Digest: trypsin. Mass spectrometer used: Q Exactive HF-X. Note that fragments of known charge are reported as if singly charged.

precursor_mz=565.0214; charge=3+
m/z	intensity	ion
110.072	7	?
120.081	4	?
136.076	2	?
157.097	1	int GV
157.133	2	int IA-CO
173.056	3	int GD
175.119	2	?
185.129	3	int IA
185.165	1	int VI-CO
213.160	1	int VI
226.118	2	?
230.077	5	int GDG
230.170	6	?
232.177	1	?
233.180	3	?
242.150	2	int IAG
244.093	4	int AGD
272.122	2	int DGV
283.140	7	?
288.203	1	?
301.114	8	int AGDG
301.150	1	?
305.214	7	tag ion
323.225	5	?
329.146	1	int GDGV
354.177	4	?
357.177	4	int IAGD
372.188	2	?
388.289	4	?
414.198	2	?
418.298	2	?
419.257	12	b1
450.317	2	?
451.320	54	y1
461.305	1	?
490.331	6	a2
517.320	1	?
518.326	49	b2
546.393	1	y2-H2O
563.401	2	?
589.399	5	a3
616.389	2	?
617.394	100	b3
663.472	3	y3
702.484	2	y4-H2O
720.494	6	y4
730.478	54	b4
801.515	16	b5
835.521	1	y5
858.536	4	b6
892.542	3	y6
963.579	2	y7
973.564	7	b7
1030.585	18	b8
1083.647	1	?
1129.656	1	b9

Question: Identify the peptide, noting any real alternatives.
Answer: [+304.2071]-NVVIAGDGVLK[+304.2071] (very strong)

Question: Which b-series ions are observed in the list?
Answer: b1, b2, b3, b4, b5, b6, b7, b8 and b9.

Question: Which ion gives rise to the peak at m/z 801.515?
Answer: That peak, m/z 801.515, is b5: the first 5 residues (NVVIA), charge 1+.